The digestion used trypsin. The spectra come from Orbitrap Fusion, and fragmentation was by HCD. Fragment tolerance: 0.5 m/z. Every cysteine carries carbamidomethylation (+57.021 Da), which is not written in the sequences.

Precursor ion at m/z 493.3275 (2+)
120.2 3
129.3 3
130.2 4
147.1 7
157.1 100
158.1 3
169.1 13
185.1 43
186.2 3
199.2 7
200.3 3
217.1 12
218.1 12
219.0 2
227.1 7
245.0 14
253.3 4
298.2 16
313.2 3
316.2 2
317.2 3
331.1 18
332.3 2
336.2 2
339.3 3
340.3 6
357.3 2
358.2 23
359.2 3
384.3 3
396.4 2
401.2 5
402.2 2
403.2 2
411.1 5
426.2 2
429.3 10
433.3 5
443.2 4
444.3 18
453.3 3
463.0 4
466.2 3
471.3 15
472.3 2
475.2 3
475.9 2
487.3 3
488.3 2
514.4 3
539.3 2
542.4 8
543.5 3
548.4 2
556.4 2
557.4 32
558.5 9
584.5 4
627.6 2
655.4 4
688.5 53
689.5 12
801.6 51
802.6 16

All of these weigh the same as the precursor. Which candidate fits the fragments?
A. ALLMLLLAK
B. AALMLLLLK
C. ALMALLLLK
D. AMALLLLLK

(A)
Matched ions (b and y): 13 for A, 1 for B, 6 for C and 1 for D.

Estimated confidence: confident, 99%
Peak labels: {"157.1": "a2", "688.5": "y6", "801.6": "y7", "185.1": "b2", "557.4": "y5", "331.1": "y3", "444.3": "y4", "298.2": "b3", "802.6": "y7 iso1", "689.5": "y6 iso1", "429.3": "b4", "558.5": "y5 iso1", "542.4": "b5", "147.1": "y1", "411.1": "b4-H2O", "655.4": "b6", "313.2": "y3-H2O", "543.5": "b5 iso1"}